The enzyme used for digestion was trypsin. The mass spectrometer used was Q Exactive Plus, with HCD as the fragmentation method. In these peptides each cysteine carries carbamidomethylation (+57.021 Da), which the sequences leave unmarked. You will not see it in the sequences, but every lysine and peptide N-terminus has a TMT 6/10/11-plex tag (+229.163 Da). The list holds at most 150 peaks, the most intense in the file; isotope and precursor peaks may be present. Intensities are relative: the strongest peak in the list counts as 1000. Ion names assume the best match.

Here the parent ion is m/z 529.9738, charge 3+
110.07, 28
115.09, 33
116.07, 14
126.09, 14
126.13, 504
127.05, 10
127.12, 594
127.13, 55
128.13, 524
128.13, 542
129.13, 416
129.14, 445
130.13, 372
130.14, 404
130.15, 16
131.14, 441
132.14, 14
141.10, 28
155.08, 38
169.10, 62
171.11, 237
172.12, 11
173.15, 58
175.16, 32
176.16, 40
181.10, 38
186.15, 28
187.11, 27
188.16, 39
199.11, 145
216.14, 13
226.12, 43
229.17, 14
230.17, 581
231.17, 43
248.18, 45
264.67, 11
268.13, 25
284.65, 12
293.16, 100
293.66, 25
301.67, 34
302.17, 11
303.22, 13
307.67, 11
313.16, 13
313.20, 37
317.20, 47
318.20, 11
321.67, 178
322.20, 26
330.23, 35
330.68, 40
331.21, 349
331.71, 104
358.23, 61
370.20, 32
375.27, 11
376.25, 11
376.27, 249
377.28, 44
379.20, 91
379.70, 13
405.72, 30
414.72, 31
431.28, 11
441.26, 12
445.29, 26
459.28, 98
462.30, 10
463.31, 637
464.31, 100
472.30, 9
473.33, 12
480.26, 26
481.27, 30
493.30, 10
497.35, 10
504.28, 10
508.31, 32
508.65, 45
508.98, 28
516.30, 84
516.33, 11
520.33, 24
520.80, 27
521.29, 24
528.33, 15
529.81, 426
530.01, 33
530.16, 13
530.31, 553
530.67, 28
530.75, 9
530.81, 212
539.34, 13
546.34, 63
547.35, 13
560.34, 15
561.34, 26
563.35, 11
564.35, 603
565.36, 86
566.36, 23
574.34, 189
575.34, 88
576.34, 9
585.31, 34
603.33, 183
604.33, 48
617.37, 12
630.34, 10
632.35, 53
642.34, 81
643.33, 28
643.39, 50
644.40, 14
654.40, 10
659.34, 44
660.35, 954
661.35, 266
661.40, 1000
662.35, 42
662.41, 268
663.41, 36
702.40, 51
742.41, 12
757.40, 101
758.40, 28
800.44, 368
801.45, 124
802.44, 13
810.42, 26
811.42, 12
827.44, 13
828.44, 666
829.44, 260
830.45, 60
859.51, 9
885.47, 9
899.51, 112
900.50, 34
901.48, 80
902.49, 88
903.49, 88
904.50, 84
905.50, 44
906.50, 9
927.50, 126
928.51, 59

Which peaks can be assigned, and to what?
y1 +K = 376.27; y2 +S = 463.31; y3 +T = 564.35; y4 +P = 661.40; y4 2+ = 331.21; y8 2+ = 493.30; b2 +TQ = 459.28; b3 +G = 516.30; b4 +S = 603.33; b5 +G = 660.35; b6 +P = 757.40; b7 +A = 828.44; b8 +V = 927.50; y2-H2O = 445.29; y3-H2O = 546.34; y4-H2O = 643.39; y4-H2O 2+ = 322.20; b2-H2O = 441.26; b4-H2O = 585.31; b5-H2O = 642.34; b7-H2O = 810.42; a1 = 303.22; a2 = 431.28; a4 = 575.34; a5 = 632.35; a7 = 800.44; a8 = 899.51; int(PA-CO) = 141.10; int(GP) = 155.08; int(PA) = 169.10; int(AV) = 171.11; int(PT-H2O) = 181.10; int(PT) = 199.11; int(GPA) = 226.12; intact tag = 230.17; reporter = 126.13; reporter = 127.12; reporter = 127.13; reporter = 128.13; reporter = 128.13; reporter = 129.13; reporter = 129.14; reporter = 130.13; reporter = 130.14; reporter = 130.15; reporter = 131.14; reporter 13C = 132.14; int(AV) 13C = 172.12; intact tag 13C = 231.17; y4 2+ 13C = 331.71; y1 13C = 377.28; y2 13C = 464.31; y3-H2O 13C = 547.35; y3 13C = 565.36; y3 13C2 = 566.36; a4 13C = 576.34; b4 13C = 604.33; y4-H2O 13C = 644.40; b5 13C = 661.35; b5 13C2 = 662.35; y4 13C = 662.41; y4 13C2 = 663.41; b6 13C = 758.40; a7 13C = 801.45; b7 13C = 829.44; b7 13C2 = 830.45; b8 13C = 928.51

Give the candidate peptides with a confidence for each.
TQGSGPAVPTSK
Chance of being right: 98%

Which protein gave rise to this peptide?
DNA polymerase eta (Polh, Q9JJN0), residues 462 to 473.